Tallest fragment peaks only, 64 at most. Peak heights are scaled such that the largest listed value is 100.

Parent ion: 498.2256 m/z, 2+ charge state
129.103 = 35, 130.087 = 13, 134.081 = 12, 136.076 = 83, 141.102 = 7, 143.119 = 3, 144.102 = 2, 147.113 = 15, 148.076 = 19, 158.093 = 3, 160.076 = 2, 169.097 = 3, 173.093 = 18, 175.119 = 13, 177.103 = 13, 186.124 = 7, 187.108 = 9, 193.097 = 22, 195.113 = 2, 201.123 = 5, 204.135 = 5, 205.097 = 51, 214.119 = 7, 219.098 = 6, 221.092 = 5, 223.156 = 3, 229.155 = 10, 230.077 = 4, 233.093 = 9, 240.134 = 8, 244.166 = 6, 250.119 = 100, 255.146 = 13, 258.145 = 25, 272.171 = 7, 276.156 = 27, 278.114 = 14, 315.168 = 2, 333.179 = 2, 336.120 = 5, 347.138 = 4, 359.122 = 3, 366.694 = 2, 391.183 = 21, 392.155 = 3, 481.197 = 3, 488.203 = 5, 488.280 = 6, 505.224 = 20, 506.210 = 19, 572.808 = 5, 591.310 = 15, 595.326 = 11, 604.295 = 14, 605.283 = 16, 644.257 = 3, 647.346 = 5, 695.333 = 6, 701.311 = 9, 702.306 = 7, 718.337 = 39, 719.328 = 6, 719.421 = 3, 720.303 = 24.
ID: [Carbamidomethyl]-GYNVNDEK, 70%
Neutral mass: 994.437 Da
Explained peaks:
mz,ion
129.103,y_1-H2O
130.087,y_1-NH3
136.076,Imm-Y
147.113,y_1
186.124,int(NV-CO)
214.119,int(NV)
230.077,int(ND)
250.119,a_2
258.145,y_2-H2O
276.156,y_2
278.114,b_2
359.122,int(NDE)
391.183,y_3
392.155,b_3
488.203,y_4-NH3
505.224,y_4
604.295,y_5
701.311,y_6-NH3
718.337,y_6

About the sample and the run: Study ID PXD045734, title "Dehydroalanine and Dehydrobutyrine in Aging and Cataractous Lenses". Material from Homo sapiens was analysed. The sample: material: lens fiber cells; extract: urea-insoluble fraction. Digestion: trypsin. Recorded with HCD fragmentation (instrument: Q Exactive).